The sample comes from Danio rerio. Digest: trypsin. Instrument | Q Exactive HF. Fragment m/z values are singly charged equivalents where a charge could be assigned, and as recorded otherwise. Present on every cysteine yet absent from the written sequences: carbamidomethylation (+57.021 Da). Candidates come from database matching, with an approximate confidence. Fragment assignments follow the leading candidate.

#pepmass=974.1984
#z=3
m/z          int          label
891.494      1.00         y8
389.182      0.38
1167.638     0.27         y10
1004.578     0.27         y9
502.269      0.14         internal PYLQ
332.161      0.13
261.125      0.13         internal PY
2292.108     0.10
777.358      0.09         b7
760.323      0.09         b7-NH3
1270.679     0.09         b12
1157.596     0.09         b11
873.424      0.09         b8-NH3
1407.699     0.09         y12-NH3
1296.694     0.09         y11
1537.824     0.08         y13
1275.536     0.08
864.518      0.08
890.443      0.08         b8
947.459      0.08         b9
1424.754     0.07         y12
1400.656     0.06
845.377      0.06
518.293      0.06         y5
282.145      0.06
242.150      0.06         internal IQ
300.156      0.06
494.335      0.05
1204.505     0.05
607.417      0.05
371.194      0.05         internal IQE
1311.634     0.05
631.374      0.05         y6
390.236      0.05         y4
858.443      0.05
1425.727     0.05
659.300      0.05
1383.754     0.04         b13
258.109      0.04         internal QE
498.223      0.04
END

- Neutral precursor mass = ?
  Neutral mass: 2919.573 Da; formula: (m/z − 1.00728) × 3.

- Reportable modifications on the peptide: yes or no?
  No.

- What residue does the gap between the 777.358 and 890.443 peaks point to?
  The step is 113.085; leucine or isoleucine (L/I) has residue mass 113.084 and matches it.

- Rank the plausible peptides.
    NSFNTNVIGPLLIIQEYLPYLQTAAK (99%)